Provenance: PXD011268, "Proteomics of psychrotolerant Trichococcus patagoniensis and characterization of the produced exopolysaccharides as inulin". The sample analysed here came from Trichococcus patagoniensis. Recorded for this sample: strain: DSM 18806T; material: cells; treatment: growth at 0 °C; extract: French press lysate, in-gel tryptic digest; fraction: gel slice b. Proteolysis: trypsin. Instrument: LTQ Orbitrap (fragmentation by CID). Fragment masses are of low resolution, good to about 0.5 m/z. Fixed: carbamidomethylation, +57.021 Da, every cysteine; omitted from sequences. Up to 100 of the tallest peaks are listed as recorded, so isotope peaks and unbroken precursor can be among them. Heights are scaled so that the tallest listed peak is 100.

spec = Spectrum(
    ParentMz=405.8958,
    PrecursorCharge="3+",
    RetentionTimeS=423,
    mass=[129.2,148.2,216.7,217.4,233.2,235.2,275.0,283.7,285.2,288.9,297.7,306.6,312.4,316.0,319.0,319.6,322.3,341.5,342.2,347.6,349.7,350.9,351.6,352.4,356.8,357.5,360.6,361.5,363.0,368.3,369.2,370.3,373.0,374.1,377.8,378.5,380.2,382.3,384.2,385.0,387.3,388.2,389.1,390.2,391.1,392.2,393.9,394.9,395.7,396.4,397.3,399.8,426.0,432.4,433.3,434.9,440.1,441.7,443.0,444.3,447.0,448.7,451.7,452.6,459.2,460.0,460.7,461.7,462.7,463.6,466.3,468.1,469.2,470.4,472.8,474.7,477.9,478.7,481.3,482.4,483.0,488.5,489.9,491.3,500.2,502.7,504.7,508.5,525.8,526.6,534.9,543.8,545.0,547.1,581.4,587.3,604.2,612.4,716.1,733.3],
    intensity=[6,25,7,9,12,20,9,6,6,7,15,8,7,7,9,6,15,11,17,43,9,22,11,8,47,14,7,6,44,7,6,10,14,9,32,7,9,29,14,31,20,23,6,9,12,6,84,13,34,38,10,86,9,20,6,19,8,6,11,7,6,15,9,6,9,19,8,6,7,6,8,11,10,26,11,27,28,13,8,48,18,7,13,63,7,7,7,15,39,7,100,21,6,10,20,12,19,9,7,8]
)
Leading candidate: RKPTEQKLSE
Probability correct: 0.99
Modifications: none | Molecular formula: C51H90N16O18 | Matched intensity: 16% | Backbone bonds with an ion: 6 of 9 | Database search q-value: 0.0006 | Source protein: Superfamily II DNA/RNA helicase (C8U37_11046, A0A2T5IJX8) | Protein positions: 431-440 | Organism: Trichococcus patagoniensis | Residues the ladder does not order: R1-K2, T4-E5, Q6-K7
Ions assigned:
a1: 129.2
y1: 148.2
y2: 235.2
b2: 285.2
b3: 382.3
b7^2+: 434.9
b8^2+: 491.3
b9^2+: 534.9
b5: 612.4